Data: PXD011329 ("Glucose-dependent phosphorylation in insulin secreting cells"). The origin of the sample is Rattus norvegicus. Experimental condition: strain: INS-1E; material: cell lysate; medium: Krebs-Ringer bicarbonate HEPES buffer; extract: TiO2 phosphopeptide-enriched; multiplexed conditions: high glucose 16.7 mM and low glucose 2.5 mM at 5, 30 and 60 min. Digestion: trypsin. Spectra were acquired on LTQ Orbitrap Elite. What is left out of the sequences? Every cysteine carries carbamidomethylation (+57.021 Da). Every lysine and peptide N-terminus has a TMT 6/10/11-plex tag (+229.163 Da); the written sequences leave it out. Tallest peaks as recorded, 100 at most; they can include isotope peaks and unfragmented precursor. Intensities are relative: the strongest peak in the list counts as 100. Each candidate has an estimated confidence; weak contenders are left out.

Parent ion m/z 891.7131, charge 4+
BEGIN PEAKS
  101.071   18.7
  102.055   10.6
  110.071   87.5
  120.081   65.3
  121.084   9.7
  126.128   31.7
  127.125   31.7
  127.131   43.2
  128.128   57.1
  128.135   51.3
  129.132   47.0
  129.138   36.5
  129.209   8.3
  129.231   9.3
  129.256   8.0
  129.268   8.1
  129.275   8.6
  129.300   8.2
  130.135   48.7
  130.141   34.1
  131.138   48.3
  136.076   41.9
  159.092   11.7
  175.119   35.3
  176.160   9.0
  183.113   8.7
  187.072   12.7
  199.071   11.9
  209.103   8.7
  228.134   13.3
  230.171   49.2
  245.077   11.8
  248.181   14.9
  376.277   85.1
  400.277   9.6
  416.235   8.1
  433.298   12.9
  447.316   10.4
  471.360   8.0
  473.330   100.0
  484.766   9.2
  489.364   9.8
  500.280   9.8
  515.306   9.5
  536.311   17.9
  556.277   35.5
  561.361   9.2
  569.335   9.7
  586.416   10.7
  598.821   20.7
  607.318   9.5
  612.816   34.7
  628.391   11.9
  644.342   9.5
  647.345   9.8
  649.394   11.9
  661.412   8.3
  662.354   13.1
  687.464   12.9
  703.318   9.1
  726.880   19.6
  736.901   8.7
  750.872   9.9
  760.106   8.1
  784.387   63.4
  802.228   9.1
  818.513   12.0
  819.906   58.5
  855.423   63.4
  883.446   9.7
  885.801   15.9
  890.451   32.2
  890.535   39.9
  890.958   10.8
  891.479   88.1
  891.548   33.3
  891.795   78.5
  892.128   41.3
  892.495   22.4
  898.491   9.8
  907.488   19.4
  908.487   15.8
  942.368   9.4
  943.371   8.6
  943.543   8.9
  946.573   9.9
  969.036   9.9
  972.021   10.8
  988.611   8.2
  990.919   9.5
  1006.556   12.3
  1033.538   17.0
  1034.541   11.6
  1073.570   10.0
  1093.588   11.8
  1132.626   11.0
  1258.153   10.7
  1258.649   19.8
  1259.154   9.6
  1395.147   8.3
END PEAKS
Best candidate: ADVIHACDIVEDAAIAYGYNNIQMTLPK
Certainty: secure, 99%
Modified residues: only the fixed ones | Chemical formula: C152[13C]8H253N37[15N]2O48S2 | Calculated monoisotopic mass: 3562.8206 Da | Error: +0.8 ppm | Intensity explained: 54% | Measured neutral mass: 3562.823 Da | Order not shown by the fragments: A1-D2, H5-D8, I15-I22
Assignments: immonium Q (101.071), immonium E (102.055), immonium H (110.071), reporter (126.128), reporter (127.125), reporter (127.131), reporter (128.128), reporter (128.135), reporter (129.132), reporter (129.138), reporter (130.135), reporter (130.141), reporter (131.138), immonium Y (136.076), internal DA (187.072), internal HA (209.103), internal NI (228.134), cleaved tag (230.171), internal ED (245.077), y(1) (376.277), b(2) (416.235), y(2) (473.330), b(3) (515.306), b(8)++ (556.277), y(3) (586.416), b(9)++ (612.816), b(4) (628.391), b(10)++ (662.354), y(4) (687.464), b(11)++ (726.880), b(12)++ (784.387), y(5) (818.513), b(13)++ (819.906), b(14)++ (855.423), y(6) (946.573)